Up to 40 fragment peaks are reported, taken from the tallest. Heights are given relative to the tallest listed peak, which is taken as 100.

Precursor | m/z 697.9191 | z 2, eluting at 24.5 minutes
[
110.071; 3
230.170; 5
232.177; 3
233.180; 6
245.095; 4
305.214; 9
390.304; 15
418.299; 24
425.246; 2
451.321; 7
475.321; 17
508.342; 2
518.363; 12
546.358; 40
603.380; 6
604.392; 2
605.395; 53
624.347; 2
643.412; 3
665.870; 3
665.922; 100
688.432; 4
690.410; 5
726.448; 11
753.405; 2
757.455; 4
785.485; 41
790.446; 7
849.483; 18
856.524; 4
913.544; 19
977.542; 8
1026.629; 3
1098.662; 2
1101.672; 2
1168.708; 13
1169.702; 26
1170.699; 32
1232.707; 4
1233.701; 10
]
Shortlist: {"(+304.21)-IGAPM(+15.99)PGK(+304.21)": 0.95}
Formula: C50[13C]14H109N11[15N]4O16S
Monoisotopic mass: 1393.8249 Da
Mass error: -0.9 ppm
Intensity explained: 74%
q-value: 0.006
Precursor neutral mass: 1393.824 Da
Order not shown by the fragments: none
Fragment ions: 451.321 = y_1 | 508.342 = y_2 | 605.395 = y_3 | 849.483 = y_5 | 425.246 = y_5^2 | 977.542 = y_7 | 418.299 = b_1 | 475.321 = b_2 | 546.358 = b_3 | 643.412 = b_4 | 790.446 = b_5 | 688.432 = y_4-CH4SO | 785.485 = y_5-CH4SO | 856.524 = y_6-CH4SO | 913.544 = y_7-CH4SO | 726.448 = b_5-CH4SO | 390.304 = a_1 | 518.363 = a_3 | 665.922 = p-CH4SO^2 | 305.214 = cleaved tag

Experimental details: Origin (species): Mus musculus. Protease used: trypsin. The data were collected using HCD fragmentation.